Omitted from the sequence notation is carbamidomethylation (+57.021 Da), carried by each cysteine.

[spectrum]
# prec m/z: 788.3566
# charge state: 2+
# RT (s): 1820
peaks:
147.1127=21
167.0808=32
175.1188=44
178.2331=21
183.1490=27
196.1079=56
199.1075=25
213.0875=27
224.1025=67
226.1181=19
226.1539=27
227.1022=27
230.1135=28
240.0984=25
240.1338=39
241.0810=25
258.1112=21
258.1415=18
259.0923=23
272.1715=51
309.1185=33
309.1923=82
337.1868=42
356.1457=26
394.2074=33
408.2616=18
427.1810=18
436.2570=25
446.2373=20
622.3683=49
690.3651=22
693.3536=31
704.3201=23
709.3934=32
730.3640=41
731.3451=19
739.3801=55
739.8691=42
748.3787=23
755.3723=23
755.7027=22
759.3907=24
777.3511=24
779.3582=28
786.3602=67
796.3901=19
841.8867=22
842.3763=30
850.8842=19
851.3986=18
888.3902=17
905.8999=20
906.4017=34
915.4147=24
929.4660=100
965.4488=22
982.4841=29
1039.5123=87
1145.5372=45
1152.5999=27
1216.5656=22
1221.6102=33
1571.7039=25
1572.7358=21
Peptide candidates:
- QQS[+79.9663]LGGSESPGPVPR | 0.90
Formula: C62H103N20O26P; Error: -6.6 ppm; Explained intensity: 22%; Bonds covered: 7 of 14; Measured neutral mass: 1574.699 Da; Order not fixed by the main ion series: Q1-S3, G6-E8, P10-V13
Ion assignments: 175.12 = y_1, 272.17 = y_2, 622.37 = y_6, 709.39 = y_7, 982.48 = y_10, 1039.51 = y_11, 1152.60 = y_12, 1221.61 = y_13-H3PO4, 240.10 = b_2-NH3, 739.38 = prec-H3PO4 2+, 779.36 = prec-H2O 2+

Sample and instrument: The sample comes from Mus musculus. Conditions of this sample: strain: C57; material: sensorimotor cortex homogenate; treatment: alpha-synuclein preformed fibrils; time: 3 months post-injection; extract: phosphopeptide enrichment (PolyMAC). Digestion of the proteins employed trypsin. These are HCD spectra acquired on Orbitrap Fusion Lumos.